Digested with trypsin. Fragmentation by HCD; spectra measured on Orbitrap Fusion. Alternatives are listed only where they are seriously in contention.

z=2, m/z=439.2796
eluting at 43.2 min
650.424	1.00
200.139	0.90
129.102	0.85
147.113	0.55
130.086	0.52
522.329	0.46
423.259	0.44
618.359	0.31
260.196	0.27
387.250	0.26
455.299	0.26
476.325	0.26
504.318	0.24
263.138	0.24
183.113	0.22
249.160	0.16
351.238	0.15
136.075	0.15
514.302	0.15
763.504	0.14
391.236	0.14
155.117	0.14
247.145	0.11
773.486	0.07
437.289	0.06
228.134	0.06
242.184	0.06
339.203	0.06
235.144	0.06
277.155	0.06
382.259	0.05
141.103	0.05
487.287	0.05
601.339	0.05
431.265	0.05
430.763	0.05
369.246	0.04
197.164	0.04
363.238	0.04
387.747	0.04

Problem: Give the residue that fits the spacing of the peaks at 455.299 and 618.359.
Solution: The step is 163.060; tyrosine (Y) has residue mass 163.063 and matches it.

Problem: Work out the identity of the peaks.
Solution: y1 147.113, y2 260.196, y3 423.259, y4 522.329, y5 650.424, y6 763.504, y6++ 382.259, b2 228.134, b4 455.299, b5 618.359, y1-H2O 129.102, y1-NH3 130.086, y2-H2O 242.184, y4-H2O 504.318, b3-NH3 339.203, b4-H2O 437.289, b5-NH3 601.339, a2 200.139, precursor-NH3++ 430.763, VY-CO internal 235.144, YI-CO internal 249.160, VY internal 263.138, YI internal 277.155, KVY internal 391.236, Imm-Y 136.075, precursor-NH3++ isotope 431.265

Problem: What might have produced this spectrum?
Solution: NLKVYIK, very high, 99%

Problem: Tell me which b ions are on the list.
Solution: b2, b4 and b5.

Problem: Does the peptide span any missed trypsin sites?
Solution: missed=1; after K3.

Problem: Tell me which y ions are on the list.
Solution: y1, y2, y3, y4, y5 and y6.

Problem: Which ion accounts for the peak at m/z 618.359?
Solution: At m/z 618.359: b5, corresponding to the first 5 residues (NLKVY), charge 1+.